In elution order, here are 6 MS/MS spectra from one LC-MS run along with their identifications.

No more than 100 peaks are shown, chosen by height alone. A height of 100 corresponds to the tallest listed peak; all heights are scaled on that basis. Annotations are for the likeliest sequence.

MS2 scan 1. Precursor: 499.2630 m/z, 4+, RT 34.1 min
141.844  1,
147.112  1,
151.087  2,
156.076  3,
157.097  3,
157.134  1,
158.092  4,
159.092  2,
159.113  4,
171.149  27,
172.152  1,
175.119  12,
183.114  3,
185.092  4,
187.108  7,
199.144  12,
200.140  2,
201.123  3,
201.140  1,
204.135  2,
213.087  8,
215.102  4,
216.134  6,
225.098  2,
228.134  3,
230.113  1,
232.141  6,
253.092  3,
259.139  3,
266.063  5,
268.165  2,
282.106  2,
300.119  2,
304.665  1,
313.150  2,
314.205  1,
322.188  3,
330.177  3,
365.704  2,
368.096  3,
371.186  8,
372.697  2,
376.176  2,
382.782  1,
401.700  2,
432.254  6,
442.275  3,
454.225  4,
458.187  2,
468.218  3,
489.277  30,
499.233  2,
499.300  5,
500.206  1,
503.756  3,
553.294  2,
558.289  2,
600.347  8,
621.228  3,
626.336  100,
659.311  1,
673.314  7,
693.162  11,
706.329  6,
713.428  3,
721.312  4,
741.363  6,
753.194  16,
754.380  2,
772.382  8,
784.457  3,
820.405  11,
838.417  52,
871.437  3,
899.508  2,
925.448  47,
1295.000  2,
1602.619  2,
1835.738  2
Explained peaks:
- y1, 175.119
- y4, 432.254
- y5, 489.277
- y6, 626.336
- y7, 741.363
- y7^2, 371.186
- y8, 838.417
- y9, 925.448
- b2, 216.134
- b3, 330.177
- b5, 558.289
- b6, 673.314
- b7, 772.382
- y1-NH3, 158.092
- y2-NH3, 259.139
- y6-H2O^2, 304.665
- y8-H2O, 820.405
- y9-H2O^2, 454.225
- y10-H2O^2, 503.756
- y11-H2O^2, 553.294
- b3-NH3, 313.150
- int GV, 157.097
- int VS-CO, 159.113
- int VV-CO, 171.149
- int VT-H2O, 183.114
- int SP, 185.092
- int VS, 187.108
- int VV, 199.144
- int NL-CO, 200.140
- int VT, 201.123
- int PD, 213.087
- int DV, 215.102
- int DH-CO, 225.098
- int NL, 228.134
- int DH, 253.092
- int SPD-H2O, 282.106
- int SPD, 300.119
- int NLDD, 458.187
- int VV-CO+i, 172.152
Plausible peptides:
1. SKNLDDVVVVSPDHGGVTR (99%)

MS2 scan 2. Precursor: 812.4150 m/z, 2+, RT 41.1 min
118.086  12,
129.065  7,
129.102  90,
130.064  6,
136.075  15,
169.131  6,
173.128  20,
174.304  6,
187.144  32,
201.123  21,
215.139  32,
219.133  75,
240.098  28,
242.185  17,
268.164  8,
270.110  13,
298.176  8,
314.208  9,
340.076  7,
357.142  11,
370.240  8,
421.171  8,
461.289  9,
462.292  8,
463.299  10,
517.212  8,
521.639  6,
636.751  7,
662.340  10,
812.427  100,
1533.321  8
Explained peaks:
- y1, 118.086
- y2, 219.133
- b2, 242.185
- b3, 370.240
- b5, 662.340
- y2-H2O, 201.123
- y3-H2O, 314.208
- int QYE, 421.171
- imm. Y, 136.075
Plausible peptides:
1. IKQYEQQSDATLTV (90%)

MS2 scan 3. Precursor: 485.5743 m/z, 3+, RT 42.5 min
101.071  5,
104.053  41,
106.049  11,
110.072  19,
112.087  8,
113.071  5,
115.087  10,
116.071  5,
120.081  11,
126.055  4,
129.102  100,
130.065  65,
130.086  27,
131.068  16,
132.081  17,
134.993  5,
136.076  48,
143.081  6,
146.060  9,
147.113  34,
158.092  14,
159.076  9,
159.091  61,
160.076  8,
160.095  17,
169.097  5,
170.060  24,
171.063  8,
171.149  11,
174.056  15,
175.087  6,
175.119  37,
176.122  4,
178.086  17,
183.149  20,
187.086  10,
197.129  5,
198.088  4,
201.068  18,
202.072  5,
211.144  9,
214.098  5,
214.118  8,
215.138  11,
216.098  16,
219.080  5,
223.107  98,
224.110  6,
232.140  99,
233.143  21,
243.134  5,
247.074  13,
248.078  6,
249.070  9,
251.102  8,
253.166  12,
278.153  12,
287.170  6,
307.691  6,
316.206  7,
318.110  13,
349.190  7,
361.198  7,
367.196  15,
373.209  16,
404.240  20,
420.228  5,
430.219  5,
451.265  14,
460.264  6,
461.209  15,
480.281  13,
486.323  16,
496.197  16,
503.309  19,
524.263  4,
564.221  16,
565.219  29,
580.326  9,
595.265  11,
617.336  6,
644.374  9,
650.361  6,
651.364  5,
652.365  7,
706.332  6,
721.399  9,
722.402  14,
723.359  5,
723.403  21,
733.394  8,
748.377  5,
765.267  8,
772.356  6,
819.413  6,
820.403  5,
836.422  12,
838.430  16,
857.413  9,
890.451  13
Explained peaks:
- y1, 147.113
- y3, 367.196
- y4, 480.281
- y5, 617.336
- y6, 748.377
- y7, 819.413
- y8, 890.451
- b2, 251.102
- y1-H2O, 129.102
- y1-NH3, 130.086
- a2, 223.107
- int TGG-H2O, 198.088
- int GGV, 214.118
- int TGG, 216.098
- imm. M, 104.053
- imm. H, 110.072
- imm. Y, 136.076
- a2+i, 224.110
Plausible peptides:
1. SYTGGVAAMHLGYK (99%)
Probable co-eluting peptide: MDAAQYLR/2 at m/z 484.24, with y1 175.119, b2 247.074, b3 318.110, y3 451.265, y5 650.361, y6 721.399, y7 836.422

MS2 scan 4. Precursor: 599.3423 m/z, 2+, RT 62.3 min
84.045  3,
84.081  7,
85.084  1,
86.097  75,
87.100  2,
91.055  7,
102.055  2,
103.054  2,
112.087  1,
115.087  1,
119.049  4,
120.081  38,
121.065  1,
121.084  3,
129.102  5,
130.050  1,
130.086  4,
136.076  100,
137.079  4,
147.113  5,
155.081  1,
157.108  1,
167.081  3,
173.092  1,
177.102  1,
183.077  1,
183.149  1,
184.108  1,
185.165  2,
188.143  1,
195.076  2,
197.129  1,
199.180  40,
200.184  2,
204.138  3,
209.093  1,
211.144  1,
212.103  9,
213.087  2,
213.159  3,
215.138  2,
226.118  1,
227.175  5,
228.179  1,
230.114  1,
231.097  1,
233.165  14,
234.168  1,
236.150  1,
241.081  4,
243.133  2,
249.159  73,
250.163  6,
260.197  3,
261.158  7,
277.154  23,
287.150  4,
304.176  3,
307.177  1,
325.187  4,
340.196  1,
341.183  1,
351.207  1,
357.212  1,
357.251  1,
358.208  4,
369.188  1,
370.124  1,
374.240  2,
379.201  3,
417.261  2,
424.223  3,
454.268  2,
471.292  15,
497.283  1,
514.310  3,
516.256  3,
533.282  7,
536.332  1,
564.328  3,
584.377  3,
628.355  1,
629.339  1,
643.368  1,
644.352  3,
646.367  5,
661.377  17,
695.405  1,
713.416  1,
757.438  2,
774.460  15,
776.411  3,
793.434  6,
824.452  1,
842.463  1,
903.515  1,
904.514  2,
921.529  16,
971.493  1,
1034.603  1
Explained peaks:
- y1, 147.113
- y2, 260.197
- y3, 374.240
- y4, 471.292
- y5, 584.377
- y6, 713.416
- y6^2, 357.212
- y7, 842.463
- b2, 227.175
- y1-H2O, 129.102
- y1-NH3, 130.086
- y4-NH3, 454.268
- y6-H2O, 695.405
- a2, 199.180
- int LPN, 325.187
- imm. E-H2O, 84.045
- imm. K-NH3, 84.081
- imm. L/I, 86.097
- imm. E, 102.055
- imm. K-NH3+i, 85.084
- imm. L/I+i, 87.100
- a2+i, 200.184
- b2+i, 228.179
Plausible peptides:
1. LIEEELPNLK (99%)

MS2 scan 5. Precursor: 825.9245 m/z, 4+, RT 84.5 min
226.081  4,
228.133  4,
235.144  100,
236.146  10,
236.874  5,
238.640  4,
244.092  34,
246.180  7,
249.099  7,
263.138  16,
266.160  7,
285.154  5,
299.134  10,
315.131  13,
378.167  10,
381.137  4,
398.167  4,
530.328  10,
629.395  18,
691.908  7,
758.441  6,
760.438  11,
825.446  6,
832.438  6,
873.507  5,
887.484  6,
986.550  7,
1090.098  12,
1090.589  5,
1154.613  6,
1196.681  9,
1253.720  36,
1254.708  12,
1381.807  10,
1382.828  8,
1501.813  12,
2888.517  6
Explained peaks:
- y2, 246.180
- y5, 530.328
- y6, 629.395
- y7, 758.441
- y8, 887.484
- y9, 986.550
- y11, 1196.681
- y12, 1253.720
- y13, 1381.807
- y16^2, 873.507
- b2, 263.138
- b3, 378.167
- y14-NH3, 1501.813
- a2, 235.144
- int VQ, 228.133
- int DQ, 244.092
- int HK, 266.160
- int VAN, 285.154
- int DQA, 315.131
- a2+i, 236.146
Plausible peptides:
1. YVDQATSQTEGFDIVQHKGPIVEEVANVVK (90%)

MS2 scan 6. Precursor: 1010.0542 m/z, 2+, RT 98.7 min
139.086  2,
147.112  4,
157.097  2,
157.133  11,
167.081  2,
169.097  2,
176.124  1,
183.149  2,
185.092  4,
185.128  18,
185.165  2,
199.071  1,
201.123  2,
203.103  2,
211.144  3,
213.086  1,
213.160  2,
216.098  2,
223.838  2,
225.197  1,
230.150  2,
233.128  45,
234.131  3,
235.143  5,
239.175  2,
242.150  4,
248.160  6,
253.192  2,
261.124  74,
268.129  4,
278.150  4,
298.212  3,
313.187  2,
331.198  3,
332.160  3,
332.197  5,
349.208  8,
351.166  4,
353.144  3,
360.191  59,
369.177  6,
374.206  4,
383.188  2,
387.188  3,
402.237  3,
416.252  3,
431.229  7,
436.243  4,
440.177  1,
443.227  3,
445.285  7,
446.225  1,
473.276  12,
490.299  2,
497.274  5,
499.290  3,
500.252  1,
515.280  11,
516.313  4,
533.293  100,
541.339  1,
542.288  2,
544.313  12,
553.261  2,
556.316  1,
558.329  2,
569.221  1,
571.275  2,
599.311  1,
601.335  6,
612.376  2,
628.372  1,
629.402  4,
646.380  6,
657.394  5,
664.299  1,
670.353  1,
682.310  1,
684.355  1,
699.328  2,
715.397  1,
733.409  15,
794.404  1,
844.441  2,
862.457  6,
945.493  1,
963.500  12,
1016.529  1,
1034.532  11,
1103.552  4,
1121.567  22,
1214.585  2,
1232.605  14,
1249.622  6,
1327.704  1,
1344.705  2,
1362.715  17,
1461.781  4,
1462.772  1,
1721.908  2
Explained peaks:
- y1, 147.112
- y2, 248.160
- y3, 349.208
- y4, 436.243
- y5, 533.293
- y6, 646.380
- y7, 733.409
- y8, 862.457
- y9, 963.500
- y10, 1034.532
- y11, 1121.567
- y12, 1249.622
- y13, 1362.715
- y14, 1461.781
- y16, 1721.908
- b2, 185.128
- b3, 298.212
- b5, 558.329
- b6, 657.394
- y2-H2O, 230.150
- y3-H2O, 331.198
- y5-H2O, 515.280
- y6-H2O, 628.372
- y7-H2O, 715.397
- y8-H2O, 844.441
- y9-H2O, 945.493
- y10-H2O, 1016.529
- y11-H2O, 1103.552
- y12-NH3, 1232.605
- y13-H2O, 1344.705
- a2, 157.133
- a6, 629.402
- int PS-CO, 157.097
- int PS-H2O, 167.081
- int LP-CO, 183.149
- int PS, 185.092
- int VL-CO, 185.165
- int SL, 201.123
- int TT, 203.103
- int LP, 211.144
- int VL, 213.160
- int QS, 216.098
- int PY-CO, 233.128
- int LQ, 242.150
- int PY, 261.124
- int PYV, 360.191
- int LPY, 374.206
- int PSTT, 387.188
- int LPYV, 473.276
- int PYVLQ, 601.335
- int PY-CO+i, 234.131
- y14+i, 1462.772
Plausible peptides:
1. ALLPYVLQSATESLPSTTK (99%)

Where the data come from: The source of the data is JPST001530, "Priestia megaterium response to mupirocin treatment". The sample analysed here came from Priestia megaterium NBRC 15308 = ATCC 14581. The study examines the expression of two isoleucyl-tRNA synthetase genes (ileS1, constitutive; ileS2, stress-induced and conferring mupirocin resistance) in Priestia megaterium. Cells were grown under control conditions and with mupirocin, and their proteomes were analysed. Sample conditions: strain: NBRC 15308 (ATCC 14581). Digestion of the proteins employed trypsin. Recorded on Q Exactive.